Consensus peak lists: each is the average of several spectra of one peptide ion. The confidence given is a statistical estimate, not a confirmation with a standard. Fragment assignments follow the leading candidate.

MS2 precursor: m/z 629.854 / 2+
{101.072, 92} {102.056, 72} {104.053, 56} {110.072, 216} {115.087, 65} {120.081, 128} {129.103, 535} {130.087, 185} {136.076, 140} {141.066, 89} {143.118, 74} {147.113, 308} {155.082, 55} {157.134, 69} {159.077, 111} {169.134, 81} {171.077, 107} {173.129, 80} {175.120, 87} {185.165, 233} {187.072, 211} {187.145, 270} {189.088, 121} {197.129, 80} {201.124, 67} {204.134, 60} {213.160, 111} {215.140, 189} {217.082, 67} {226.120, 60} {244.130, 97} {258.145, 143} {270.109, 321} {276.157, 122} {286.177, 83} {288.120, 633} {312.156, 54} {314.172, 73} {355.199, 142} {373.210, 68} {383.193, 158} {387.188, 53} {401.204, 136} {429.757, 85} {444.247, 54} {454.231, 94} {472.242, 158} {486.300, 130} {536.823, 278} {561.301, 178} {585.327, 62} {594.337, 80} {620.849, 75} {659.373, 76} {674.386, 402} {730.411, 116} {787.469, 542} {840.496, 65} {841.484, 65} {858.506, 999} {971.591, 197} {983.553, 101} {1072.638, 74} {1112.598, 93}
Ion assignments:
y1 147.113
y2 276.157
y4 561.301
y5 674.386
y6 787.469
y7 858.506
y7++ 429.757
y8 971.591
y8++ 486.300
y9 1072.638
y9++ 536.823
y10++ 594.337
b2 187.072
b3 288.120
b4 401.204
b5 472.242
b6 585.327
b9 983.553
b10 1112.598
y1-H2O 129.103
y1-NH3 130.087
y2-H2O 258.145
y3-H2O 387.188
y7-H2O 840.496
y7-NH3 841.484
b3-H2O 270.109
b4-H2O 383.193
b5-H2O 454.231
a2 159.077
a4 373.210
a5 444.247
precursor-H2O++ 620.849
internal TL-CO 187.145
internal DT-CO 189.088
internal TL-H2O 197.129
internal TL 215.140
internal DT 217.082
internal TLA 286.177
immonium E 102.056
ID: ADTLAILREEK (confidence 99%)
Modifications: none
Calculated mass: 1257.6929 Da
Protein match: Uncharacterized metal-dependent hydrolase YcfH (ycfH, P0AFQ7)
Location: 136-146
Organism: Escherichia coli
Stretches of unproven order: R8-E9

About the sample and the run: Sample: Escherichia coli. Fragmentation technique: HCD.